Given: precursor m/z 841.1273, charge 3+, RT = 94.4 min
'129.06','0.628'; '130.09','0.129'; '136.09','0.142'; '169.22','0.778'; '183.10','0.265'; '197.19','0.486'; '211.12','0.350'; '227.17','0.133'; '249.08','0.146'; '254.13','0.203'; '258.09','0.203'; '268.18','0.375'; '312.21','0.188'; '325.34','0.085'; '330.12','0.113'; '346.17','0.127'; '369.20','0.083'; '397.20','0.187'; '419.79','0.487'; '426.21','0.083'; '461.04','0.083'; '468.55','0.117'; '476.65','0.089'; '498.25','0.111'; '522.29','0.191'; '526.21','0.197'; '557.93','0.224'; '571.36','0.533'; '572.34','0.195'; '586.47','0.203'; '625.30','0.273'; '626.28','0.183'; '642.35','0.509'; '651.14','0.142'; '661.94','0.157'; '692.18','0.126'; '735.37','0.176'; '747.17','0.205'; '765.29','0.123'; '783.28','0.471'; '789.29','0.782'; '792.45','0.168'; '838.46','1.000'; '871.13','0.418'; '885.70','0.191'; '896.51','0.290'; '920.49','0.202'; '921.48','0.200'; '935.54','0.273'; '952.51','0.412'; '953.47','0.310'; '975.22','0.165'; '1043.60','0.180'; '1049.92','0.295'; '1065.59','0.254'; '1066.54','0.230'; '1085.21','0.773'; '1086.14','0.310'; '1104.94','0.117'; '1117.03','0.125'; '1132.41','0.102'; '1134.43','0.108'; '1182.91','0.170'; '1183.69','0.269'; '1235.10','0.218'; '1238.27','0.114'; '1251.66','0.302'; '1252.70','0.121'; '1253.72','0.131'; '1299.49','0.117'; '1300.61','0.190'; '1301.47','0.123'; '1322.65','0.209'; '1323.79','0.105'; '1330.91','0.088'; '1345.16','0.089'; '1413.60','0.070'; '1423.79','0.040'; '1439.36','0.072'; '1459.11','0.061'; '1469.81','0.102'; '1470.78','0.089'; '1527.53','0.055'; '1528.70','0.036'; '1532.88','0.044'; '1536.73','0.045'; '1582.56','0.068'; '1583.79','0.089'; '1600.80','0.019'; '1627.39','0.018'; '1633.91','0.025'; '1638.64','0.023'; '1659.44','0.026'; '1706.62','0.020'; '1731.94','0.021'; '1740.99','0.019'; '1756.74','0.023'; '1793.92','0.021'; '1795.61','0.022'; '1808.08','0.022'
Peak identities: 346.17 -> y3+ | 571.36 -> y5+ | 642.35 -> y6+ | 838.46 -> y8+ | 419.79 -> y8++ | 952.51 -> y9+ | 1065.59 -> y10+ | 1251.66 -> y12+ | 1322.65 -> y13+ | 661.94 -> y13++ | 1469.81 -> y14+ | 735.37 -> y14++ | 1740.99 -> y17+ | 871.13 -> y17++ | 920.49 -> y18++ | 1049.92 -> y20++ | 1085.21 -> y21++ | 1134.43 -> y22++ | 789.29 -> y23+++ | 254.13 -> b3+ | 258.09 -> y2-NH3+ | 625.30 -> y6-NH3+ | 935.54 -> y9-NH3+ | 129.06 -> a2+ or y1-H2O+ | 572.34 -> y5+ iso1 | 953.47 -> y9+ iso1 | 1252.70 -> y12+ iso1 | 1323.79 -> y13+ iso1 | 1470.78 -> y14+ iso1
Peptide: GVPVAEEVSALFAGELNPVAPKAQK (0.99)
Matched intensity: 47% | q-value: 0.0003 | Organism: Mus musculus | Observed mass: 2520.360 Da

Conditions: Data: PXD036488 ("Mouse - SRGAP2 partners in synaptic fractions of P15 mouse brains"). The specimen is from Mus musculus. Sample details: strain: Swiss; material: brain synaptic membrane fraction; time: postnatal day 15; extract: co-immunoprecipitation, on-bead tryptic digest. The digest was prepared with trypsin. The mass spectrometer used was Orbitrap Fusion, with HCD as the fragmentation method. Low-resolution MS/MS; allow 0.5 m/z on fragment masses.